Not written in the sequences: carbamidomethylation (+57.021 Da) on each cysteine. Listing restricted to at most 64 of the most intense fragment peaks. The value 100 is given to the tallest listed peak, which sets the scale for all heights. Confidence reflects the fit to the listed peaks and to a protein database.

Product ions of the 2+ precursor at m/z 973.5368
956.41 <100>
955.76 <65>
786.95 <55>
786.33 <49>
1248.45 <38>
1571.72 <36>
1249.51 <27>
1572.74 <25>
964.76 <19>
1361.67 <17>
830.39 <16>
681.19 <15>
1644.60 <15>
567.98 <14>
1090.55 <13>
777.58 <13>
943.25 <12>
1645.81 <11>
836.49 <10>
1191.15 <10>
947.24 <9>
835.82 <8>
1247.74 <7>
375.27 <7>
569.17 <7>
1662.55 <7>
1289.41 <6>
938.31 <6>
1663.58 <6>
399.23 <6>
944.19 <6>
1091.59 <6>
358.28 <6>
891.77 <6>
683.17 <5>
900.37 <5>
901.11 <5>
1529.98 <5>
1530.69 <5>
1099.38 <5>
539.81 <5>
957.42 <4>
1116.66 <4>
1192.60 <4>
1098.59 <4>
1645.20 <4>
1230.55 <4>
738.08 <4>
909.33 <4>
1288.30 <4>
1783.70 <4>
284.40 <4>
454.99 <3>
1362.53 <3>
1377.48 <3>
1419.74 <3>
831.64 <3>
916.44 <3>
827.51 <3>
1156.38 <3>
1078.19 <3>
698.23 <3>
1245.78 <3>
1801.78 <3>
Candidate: QFVPLLGTFIFNGIDHK
Confidence: 99%
Also possible: nothing close
Modifications: none; Molecular formula: C94H140N22O23; Calculated monoisotopic mass: 1945.0462 Da; Error: +6.6 ppm; Protein match: NEDD8-activating enzyme E1 regulatory subunit (OJ1754_E06.18, Q0DMA7); Residues: 509-525; Species: Oryza sativa; Observed mass: 1945.059 Da; Order taken from the database: P4-L5, G7-T8, G13-I14, D15-K17
What each peak is: y14²⁺ 786.33, y11 1248.45, y14 1571.72, y11+i 1249.51, y14+i 1572.74, y12 1361.67, y7 830.39, b6-NH3 or y12²⁺ 681.19, b15-H2O 1644.60, b5-NH3 567.98, y9 1090.55, y14-H2O²⁺ 777.58, y8 943.25, y15²⁺ 835.82, b3 375.27, y3 399.23, y8+i 944.19, y9+i 1091.59, y6 683.17, b14-NH3 1530.69, b10-NH3 1099.38, b10 1116.66, b10-H2O 1098.59, y11-H2O 1230.55, y16²⁺ 909.33, b4-NH3 454.99, y12+i 1362.53, b12 1377.48, b6 698.23, b11-H2O 1245.78

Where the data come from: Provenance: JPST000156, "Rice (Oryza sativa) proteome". Sample source (organism): Oryza sativa. The sample: material: undifferentiated cultured cells; extract: tryptic digest; fraction: IEF fraction 5. Cleavage enzyme: trypsin. The experiment used LTQ Orbitrap as its mass spectrometer. Low-resolution MS/MS; allow 0.5 m/z on fragment masses.